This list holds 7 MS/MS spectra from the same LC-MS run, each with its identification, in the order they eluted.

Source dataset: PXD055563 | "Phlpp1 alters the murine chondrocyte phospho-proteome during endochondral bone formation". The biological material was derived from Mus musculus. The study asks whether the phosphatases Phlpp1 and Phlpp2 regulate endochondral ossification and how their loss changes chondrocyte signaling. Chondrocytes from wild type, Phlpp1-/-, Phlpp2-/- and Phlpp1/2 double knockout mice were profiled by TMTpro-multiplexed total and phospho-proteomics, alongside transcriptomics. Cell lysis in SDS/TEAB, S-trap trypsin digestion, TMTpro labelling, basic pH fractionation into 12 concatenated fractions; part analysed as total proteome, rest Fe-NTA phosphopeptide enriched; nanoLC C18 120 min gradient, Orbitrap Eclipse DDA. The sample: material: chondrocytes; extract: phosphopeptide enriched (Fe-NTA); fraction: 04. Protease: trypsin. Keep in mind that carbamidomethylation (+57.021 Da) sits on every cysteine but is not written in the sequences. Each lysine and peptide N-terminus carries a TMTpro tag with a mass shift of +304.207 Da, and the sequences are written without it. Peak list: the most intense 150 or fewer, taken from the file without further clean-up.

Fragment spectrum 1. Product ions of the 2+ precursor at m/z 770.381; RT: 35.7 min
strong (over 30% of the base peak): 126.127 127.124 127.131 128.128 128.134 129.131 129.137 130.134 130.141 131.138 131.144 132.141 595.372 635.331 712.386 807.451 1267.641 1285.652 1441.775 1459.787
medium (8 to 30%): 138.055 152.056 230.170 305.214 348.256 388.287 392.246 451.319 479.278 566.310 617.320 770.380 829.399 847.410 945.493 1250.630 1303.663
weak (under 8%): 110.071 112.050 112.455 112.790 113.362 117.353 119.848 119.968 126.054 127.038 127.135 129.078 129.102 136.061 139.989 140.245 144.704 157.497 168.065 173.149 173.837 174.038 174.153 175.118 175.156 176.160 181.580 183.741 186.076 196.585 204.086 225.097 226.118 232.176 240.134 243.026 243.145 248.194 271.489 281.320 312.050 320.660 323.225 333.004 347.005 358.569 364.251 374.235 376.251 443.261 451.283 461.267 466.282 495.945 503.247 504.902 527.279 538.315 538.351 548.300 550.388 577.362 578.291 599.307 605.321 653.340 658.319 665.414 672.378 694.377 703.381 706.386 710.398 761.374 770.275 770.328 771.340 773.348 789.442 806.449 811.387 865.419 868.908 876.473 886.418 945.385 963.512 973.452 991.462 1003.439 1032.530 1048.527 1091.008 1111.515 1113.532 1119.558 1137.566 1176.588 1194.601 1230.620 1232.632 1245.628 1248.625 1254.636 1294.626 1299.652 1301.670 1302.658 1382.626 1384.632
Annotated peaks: y1 (451.319); y2 (538.351); y3 (595.372); y4 (710.398); y5 (807.451); b1 (392.246); b2 (479.278); b3 (566.310); b6 (945.385); y3-H2O (577.362); y5-H2O (789.442); y6-H3PO4 (876.473); y7-H3PO4 (963.512); b2-H2O (461.267); b3-H2O (548.300); b4-H3PO4 (635.331); b6-H3PO4 (847.410); b8-H3PO4 (991.462); a1 (364.251); a2 (451.283); a3 (538.315); precursor-H2O(2+) (761.374); precursor(2+) (770.380); tag ion (305.214); reporter ion (126.127); reporter ion (127.124); reporter ion (127.131); reporter ion (127.135); reporter ion (128.128); reporter ion (128.134); reporter ion (129.131); reporter ion (129.137); reporter ion (130.134); reporter ion (130.141); reporter ion (131.138); reporter ion (131.144); reporter ion (132.141)
Interpretation: SSSS(+79.97)PDGSK
Posterior probability: 0.99
Mods: phosphorylation on S4
Formula: C48[13C]14H105N12[15N]4O26P
Explained intensity: 60%
Bond coverage: 8 of 8

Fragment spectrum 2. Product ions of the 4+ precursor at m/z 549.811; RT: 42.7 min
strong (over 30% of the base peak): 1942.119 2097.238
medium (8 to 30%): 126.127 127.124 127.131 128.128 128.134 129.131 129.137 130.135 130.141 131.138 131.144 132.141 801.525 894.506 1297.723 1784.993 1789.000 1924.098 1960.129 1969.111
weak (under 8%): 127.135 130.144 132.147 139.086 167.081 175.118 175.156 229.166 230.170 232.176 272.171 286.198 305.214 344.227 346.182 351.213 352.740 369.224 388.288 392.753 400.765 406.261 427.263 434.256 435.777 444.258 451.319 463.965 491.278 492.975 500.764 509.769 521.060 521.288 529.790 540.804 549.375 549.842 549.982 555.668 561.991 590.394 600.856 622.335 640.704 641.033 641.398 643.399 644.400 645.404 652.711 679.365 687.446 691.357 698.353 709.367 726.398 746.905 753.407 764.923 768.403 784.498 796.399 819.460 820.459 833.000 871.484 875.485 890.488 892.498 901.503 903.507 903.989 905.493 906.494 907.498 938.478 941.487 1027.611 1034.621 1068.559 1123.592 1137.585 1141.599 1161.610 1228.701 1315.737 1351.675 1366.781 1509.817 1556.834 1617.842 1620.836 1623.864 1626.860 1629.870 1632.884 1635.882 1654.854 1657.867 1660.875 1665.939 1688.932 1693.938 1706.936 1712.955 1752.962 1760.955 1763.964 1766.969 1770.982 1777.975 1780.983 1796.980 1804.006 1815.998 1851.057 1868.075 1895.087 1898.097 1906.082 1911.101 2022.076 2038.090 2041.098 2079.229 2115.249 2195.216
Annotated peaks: y1 (451.319); y3(2+) (352.740); y4 (801.525); b1 (434.256); b2 (521.288); b3 (622.335); b4 (709.367); b5 (796.399); b6 (1228.701); b7(2+) (698.353); y2-NH3 (590.394); y3-NH3 (687.446); y3-NH3(2+) (344.227); y4-NH3 (784.498); y4-NH3(2+) (392.753); y5-H3PO4(2+) (435.777); y10-H3PO4(2+) (833.000); b4-H2O (691.357); b7-H3PO4 (1297.723); a1 (406.261); a5 (768.403); tag ion (305.214); reporter ion (126.127); reporter ion (127.124); reporter ion (127.131); reporter ion (127.135); reporter ion (128.128); reporter ion (128.134); reporter ion (129.131); reporter ion (129.137); reporter ion (130.135); reporter ion (130.141); reporter ion (130.144); reporter ion (131.138); reporter ion (131.144); reporter ion (132.141); reporter ion (132.147)
Interpretation: ESTSSKS(+79.97)PPRK
Posterior probability: 0.85
Other possibilities: something unlisted (confidence 0.15)
Mods: phosphorylation on S7
Formula: C73[13C]21H162N19[15N]6O31P
Explained intensity: 35%
Bond coverage: 9 of 10

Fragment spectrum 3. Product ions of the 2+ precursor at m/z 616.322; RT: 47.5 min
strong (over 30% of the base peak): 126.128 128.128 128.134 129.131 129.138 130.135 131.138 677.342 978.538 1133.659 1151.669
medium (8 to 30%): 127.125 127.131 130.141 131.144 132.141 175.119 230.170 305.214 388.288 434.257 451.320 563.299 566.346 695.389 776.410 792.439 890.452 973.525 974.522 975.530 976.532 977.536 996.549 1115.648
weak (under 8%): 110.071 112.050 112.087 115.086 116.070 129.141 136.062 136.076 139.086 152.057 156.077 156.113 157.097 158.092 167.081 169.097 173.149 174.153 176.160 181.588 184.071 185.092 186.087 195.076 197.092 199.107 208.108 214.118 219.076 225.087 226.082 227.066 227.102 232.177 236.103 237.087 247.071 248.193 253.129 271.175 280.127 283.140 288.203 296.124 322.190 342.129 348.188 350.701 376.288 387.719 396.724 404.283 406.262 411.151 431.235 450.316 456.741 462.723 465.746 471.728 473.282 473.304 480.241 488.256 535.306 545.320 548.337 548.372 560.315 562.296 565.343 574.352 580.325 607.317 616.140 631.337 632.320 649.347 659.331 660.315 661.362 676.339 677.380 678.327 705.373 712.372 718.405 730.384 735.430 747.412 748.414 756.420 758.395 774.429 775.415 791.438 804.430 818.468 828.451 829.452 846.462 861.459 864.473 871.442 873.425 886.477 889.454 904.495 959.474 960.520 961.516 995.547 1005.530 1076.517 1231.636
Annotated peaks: y1 (175.119); y2 (288.203); y4 (473.282); y5 (560.315); y6 (661.362); b1 (404.283); y1-NH3 (158.092); y2-NH3 (271.175); y7-H3PO4 (730.384); b2-H3PO4 (473.304); b3-H3PO4 (574.352); b5-H3PO4 (718.405); b6-H3PO4 (846.462); a1 (376.288); precursor-H2O(2+) (607.317); precursor (1231.636); imm(R-NH3) (112.087); tag ion (305.214); reporter ion (126.128); reporter ion (127.125); reporter ion (127.131); reporter ion (128.128); reporter ion (128.134); reporter ion (129.131); reporter ion (129.138); reporter ion (129.141); reporter ion (130.135); reporter ion (130.141); reporter ion (131.138); reporter ion (131.144); reporter ion (132.141)
Interpretation: VS(+79.97)TSGQIR
Posterior probability: 0.90
Mods: phosphorylation on S2
Formula: C42[13C]7H88N13[15N]2O19P
Explained intensity: 38%
Bond coverage: 6 of 7

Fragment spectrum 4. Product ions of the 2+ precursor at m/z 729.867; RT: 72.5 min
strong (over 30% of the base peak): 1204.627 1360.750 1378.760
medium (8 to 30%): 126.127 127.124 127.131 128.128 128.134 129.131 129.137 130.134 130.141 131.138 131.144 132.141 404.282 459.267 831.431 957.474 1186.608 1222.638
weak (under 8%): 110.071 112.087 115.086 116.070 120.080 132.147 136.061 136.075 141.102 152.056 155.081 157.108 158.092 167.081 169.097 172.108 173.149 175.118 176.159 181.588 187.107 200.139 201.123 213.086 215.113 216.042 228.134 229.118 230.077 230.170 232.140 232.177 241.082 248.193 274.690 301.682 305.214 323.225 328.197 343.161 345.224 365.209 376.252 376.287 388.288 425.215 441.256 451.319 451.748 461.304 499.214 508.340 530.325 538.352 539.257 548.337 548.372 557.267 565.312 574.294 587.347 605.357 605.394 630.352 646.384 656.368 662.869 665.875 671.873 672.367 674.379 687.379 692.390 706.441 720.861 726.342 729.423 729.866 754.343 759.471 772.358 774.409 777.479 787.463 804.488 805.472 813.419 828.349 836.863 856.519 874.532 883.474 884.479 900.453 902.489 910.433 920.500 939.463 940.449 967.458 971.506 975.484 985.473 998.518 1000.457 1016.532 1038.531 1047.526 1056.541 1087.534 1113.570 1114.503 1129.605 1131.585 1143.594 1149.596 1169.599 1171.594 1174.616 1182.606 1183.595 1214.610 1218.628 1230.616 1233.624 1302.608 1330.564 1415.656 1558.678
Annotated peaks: y1 (175.118); y2 (232.140); y3 (345.224); y4 (459.267); y5 (574.294); y6 (687.379); y7 (774.409); y8 (831.431); b1 (404.282); b2 (461.304); b5 (772.358); b7 (1000.457); b8 (1114.503); y1-H2O (157.108); y1-NH3 (158.092); y2-NH3 (215.113); y3-NH3 (328.197); y4-H2O (441.256); y5-NH3 (557.267); y8-H2O (813.419); y9-H3PO4 (900.453); y10-H3PO4 (957.474); b3-H3PO4 (530.325); b4-H3PO4 (587.347); b5-H3PO4 (674.379); b5-H2O (754.343); b6-H3PO4 (787.463); b7-H3PO4 (902.489); b8-H3PO4 (1016.532); a1 (376.287); precursor-H2O(2+) (720.861); precursor(2+) (729.866); int. LDN (343.161); imm(R-NH3) (112.087); tag ion (305.214); reporter ion (126.127); reporter ion (127.124); reporter ion (127.131); reporter ion (128.128); reporter ion (128.134); reporter ion (129.131); reporter ion (129.137); reporter ion (130.134); reporter ion (130.141); reporter ion (131.138); reporter ion (131.144); reporter ion (132.141); reporter ion (132.147)
Interpretation: VGS(+79.97)GSLDNLGR
Posterior probability: 0.99
Mods: phosphorylation on S3
Formula: C51[13C]7H101N16[15N]2O23P
Explained intensity: 48%
Bond coverage: 10 of 10

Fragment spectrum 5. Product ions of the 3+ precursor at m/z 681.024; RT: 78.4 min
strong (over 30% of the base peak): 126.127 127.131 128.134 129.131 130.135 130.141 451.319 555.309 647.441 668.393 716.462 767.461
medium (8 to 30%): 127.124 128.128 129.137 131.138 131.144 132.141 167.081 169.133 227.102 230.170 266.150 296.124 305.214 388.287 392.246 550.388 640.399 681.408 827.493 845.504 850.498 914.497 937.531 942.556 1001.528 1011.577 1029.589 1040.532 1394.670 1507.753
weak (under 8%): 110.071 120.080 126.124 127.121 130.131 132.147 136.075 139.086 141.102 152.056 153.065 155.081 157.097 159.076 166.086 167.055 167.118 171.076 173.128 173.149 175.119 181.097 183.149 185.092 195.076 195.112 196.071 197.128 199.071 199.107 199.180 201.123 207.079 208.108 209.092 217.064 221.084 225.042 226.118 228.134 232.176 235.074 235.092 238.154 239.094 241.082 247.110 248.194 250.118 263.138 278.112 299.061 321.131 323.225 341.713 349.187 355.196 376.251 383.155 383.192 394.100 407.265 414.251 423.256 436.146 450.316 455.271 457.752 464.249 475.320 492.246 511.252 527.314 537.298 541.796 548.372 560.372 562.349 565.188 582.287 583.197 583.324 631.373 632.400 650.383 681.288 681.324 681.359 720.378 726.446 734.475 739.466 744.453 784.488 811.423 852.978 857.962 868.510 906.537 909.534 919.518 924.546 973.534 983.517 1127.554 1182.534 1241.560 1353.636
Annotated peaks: y1 (451.319); y2 (550.388); y3 (647.441); y6 (1040.532); b1 (392.246); b2 (555.309); b3 (668.393); b4 (767.461); b5 (914.497); b6 (1001.528); y4-H3PO4 (716.462); y5-H3PO4 (845.504); y5-H3PO4(2+) (423.256); y6-H3PO4 (942.556); y7-H3PO4 (1029.589); b2-H2O (537.298); b3-H2O (650.383); b5-CH4SO (850.498); b6-CH4SO (937.531); b6-H2O (983.517); a2 (527.314); a3 (640.399); a4 (739.466); a6 (973.534); int. SP-CO (157.097); int. SP-H2O (167.081); int. PV-CO (169.133); int. SP (185.092); int. PV (197.128); int. PE-CO (199.107); int. M(+15.99)S-CO (207.079); int. PE-H2O (209.092); int. M(+15.99)S-H2O (217.064); int. PE (227.102); int. M(+15.99)S (235.074); int. VM(+15.99) (247.110); int. PES(+79.97) (394.100); imm(Y) (136.075); tag ion (305.214); reporter ion (126.124); reporter ion (126.127); reporter ion (127.121); reporter ion (127.124); reporter ion (127.131); reporter ion (128.128); reporter ion (128.134); reporter ion (129.131); reporter ion (129.137); reporter ion (130.131); reporter ion (130.135); reporter ion (130.141); reporter ion (131.138); reporter ion (131.144); reporter ion (132.141); reporter ion (132.147)
Interpretation: SYIVM(+15.99)SPES(+79.97)PVK
Posterior probability: 0.99
Mods: oxidation on M5 and phosphorylation on S9
Formula: C76[13C]14H148N15[15N]4O29PS
Explained intensity: 74%
Bond coverage: 9 of 11

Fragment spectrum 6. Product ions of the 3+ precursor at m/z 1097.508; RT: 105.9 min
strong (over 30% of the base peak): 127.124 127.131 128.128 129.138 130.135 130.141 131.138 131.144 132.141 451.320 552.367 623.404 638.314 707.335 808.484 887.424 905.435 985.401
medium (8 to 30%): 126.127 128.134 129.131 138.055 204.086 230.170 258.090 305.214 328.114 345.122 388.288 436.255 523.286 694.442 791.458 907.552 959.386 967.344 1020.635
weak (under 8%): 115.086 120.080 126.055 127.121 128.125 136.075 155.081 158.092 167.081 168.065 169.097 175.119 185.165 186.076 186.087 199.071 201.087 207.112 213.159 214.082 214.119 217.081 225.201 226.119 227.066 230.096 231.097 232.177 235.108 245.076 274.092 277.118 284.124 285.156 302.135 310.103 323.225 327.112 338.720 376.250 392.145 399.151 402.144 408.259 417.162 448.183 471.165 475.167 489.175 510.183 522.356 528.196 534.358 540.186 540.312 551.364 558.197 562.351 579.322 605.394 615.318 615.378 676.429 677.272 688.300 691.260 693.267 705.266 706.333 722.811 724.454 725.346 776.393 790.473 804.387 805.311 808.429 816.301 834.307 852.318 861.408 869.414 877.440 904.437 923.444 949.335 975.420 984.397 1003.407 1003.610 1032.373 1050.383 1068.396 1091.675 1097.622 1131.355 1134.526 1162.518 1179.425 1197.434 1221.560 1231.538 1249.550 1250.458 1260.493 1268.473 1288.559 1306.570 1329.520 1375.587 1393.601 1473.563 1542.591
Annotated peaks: y1 (451.320); y2 (552.367); y3 (623.404); y4 (694.442); y5 (808.484); y6 (907.552); y7 (1020.635); y8 (1091.675); b1 (436.255); b2 (523.286); b3 (638.314); b4 (805.311); b6 (1003.407); b8 (1260.493); y2-H2O (534.358); y3-H2O (605.394); y4-H2O (676.429); y4-H2O(2+) (338.720); y5-H2O (790.473); y5-NH3 (791.458); y7-NH3 (1003.610); b4-H3PO4 (707.335); b5-H3PO4 (804.387); b6-H3PO4 (905.435); b6-H2O (985.401); b8-H3PO4 (1162.518); b9-H3PO4 (1249.550); b9-H2O (1329.520); b10-H3PO4 (1306.570); b11-H3PO4 (1393.601); b11-H2O (1473.563); a1 (408.259); a6 (975.420); int. NA-CO (158.092); int. LV-CO (185.165); int. NA (186.087); int. DT-H2O (199.071); int. EA (201.087); int. SF-CO (207.112); int. LV (213.159); int. VN (214.119); int. DT (217.081); int. ED-H2O (227.066); int. PC-CO (230.096); int. TE (231.097); int. SF (235.108); int. ED (245.076); int. PC (258.090); int. FE (277.118); int. TEA-H2O (284.124); int. VNA (285.156); int. TEA (302.135); int. PCS-H2O (327.112); int. PCS (345.122); int. FED (392.145); int. PCSG (402.144); int. DTEA (417.162); int. EDTE (475.167); int. PCSGS (489.175); imm(F) (120.080); tag ion (305.214); reporter ion (126.127); reporter ion (127.121); reporter ion (127.124); reporter ion (127.131); reporter ion (128.125); reporter ion (128.128); reporter ion (128.134); reporter ion (129.131); reporter ion (129.138); reporter ion (130.135); reporter ion (130.141); reporter ion (131.138); reporter ion (131.144); reporter ion (132.141)
Interpretation: MSDS(+79.97)PTPCSGSSFEDTEALVNAATK
Posterior probability: 0.98
Mods: phosphorylation on S4
Formula: C122[13C]14H219N30[15N]4O53PS2
Explained intensity: 77%
Bond coverage: 14 of 24

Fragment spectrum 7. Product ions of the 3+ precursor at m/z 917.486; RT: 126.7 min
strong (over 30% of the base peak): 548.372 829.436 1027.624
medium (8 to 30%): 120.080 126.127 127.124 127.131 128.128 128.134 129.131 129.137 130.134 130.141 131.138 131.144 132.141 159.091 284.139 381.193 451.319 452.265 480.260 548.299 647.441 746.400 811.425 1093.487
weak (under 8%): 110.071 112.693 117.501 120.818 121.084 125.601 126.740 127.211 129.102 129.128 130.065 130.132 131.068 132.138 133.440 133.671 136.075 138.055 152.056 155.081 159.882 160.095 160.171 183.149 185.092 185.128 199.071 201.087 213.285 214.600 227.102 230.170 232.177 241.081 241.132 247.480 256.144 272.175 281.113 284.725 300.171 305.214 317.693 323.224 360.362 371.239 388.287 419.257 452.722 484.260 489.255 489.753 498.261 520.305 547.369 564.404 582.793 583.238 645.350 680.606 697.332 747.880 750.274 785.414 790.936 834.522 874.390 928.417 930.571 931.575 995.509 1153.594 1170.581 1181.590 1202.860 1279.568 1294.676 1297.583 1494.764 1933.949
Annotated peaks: y1 (451.319); y2 (548.372); y3 (647.441); y5 (930.571); y6 (1027.624); b1 (419.257); b2 (548.299); b3 (645.350); b4 (746.400); b8 (1297.583); b5-H3PO4 (829.436); b7-H2O (1093.487); b8-H2O (1279.568); a2 (520.305); int. PS (185.092); int. LA (185.128); int. AE (201.087); int. EP (227.102); int. PW-CO (256.144); int. WL-CO (272.175); int. PW (284.139); int. WL (300.171); int. PPW (381.193); int. PPWV (480.260); imm(W) (159.091); tag ion (305.214); reporter ion (126.127); reporter ion (127.124); reporter ion (127.131); reporter ion (128.128); reporter ion (128.134); reporter ion (129.128); reporter ion (129.131); reporter ion (129.137); reporter ion (130.132); reporter ion (130.134); reporter ion (130.141); reporter ion (131.138); reporter ion (131.144); reporter ion (132.138); reporter ion (132.141); imm(W) M+1 (160.095); y5 M+1 (931.575)
Interpretation: NEPTT(+79.97)PSWLAEIPPWVPK
Posterior probability: 0.98
Mods: phosphorylation on T5
Formula: C114[13C]14H195N24[15N]4O36P
Explained intensity: 77%
Bond coverage: 10 of 17